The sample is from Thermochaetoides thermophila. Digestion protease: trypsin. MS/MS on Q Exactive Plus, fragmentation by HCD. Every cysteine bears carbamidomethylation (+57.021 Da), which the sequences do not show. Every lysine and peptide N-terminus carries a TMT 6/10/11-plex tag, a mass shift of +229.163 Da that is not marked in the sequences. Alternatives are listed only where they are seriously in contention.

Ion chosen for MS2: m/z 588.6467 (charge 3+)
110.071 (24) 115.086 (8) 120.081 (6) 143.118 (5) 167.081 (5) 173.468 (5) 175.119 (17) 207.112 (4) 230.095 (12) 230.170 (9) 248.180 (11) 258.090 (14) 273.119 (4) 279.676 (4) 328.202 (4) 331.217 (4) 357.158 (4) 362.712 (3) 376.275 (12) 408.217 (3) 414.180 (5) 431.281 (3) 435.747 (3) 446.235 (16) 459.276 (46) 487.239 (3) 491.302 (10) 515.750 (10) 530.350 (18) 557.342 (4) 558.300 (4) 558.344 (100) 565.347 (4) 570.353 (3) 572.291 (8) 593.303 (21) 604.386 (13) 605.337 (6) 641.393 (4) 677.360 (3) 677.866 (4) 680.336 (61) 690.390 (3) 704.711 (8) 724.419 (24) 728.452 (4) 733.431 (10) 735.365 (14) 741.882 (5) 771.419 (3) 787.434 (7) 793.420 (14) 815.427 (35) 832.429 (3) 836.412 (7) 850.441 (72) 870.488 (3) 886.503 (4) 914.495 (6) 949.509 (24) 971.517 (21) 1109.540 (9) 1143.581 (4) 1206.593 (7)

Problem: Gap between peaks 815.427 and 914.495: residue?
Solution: The observed gap, 99.068, agrees with the residue mass of valine (V), 99.068.

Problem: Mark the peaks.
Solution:
m/z 175.12: y1
m/z 446.24: y4
m/z 593.30: y5
m/z 680.34: y6
m/z 793.42: y7
m/z 850.44: y8
m/z 949.51: y9
m/z 1109.54: y10
m/z 1206.59: y11
m/z 331.22: b1
m/z 459.28: b2
m/z 558.34: b3
m/z 815.43: b5
m/z 914.50: b6
m/z 971.52: b7
m/z 273.12: y2-NH3
m/z 832.43: y8-H2O
m/z 431.28: a2
m/z 530.35: a3
m/z 787.43: a5
m/z 886.50: a6
m/z 230.10: int PC-CO
m/z 258.09: int PC
m/z 357.16: int VPC
m/z 414.18: int PCVG
m/z 120.08: immonium F
m/z 230.17: whole tag

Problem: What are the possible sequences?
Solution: TQVPCVGISFGVDR - 0.99

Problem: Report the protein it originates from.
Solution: Histidine--tRNA ligase, mitochondrial (CTHT_0057790, G0SCM8, Chaetomium thermophilum), residues 352 to 365.

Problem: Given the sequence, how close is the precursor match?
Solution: The calculated m/z comes out at 588.6486, for an error of -3.2 ppm.